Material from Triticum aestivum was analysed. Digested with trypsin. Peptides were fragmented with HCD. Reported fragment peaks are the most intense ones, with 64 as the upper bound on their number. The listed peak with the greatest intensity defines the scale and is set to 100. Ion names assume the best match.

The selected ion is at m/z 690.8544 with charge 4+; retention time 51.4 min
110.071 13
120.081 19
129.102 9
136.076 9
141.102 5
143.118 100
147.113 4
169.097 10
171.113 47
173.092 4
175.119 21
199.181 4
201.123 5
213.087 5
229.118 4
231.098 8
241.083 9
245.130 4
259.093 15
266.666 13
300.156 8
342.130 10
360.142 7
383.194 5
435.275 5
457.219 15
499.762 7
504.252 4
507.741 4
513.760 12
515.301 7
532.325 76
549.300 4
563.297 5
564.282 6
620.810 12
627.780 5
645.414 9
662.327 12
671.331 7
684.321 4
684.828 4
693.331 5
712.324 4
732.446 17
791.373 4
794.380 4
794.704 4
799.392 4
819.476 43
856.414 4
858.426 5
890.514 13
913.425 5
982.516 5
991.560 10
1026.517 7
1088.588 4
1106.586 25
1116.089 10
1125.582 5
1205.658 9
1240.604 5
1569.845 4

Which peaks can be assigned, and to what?
175.119 is y1, 435.275 is y3, 532.325 is y4, 266.666 is y4(2+), 645.414 is y5, 732.446 is y6, 819.476 is y7, 890.514 is y8, 991.560 is y9, 1106.586 is y10, 1205.658 is y11, 1569.845 is y14, 982.516 is y18(2+), 1116.089 is y21(2+), 171.113 is b2, 300.156 is b3, 515.301 is y4-NH3, 1088.588 is y10-H2O, 143.118 is a2, 141.102 is internal PA-CO, 169.097 is internal PA, 173.092 is internal TA, 201.123 is internal SL, 213.087 is internal ET-H2O, 229.118 is internal VE, 231.098 is internal ET, 241.083 is internal EE-H2O, 245.130 is internal PF, 259.093 is internal EE, 342.130 is internal EET-H2O, 360.142 is internal EET, 383.194 is internal PAVD, 110.071 is Imm-H, 120.081 is Imm-F

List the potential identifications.
- AVEETPAVDAHAHNLVDTASSLPFLR (confidence 99%)

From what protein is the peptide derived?
GS catalytic domain-containing protein (LOC123044668, A0A3B5XXL3), residues 11 to 36.

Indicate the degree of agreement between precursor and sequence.
We calculate m/z 690.8542, so the error is +0.2 ppm.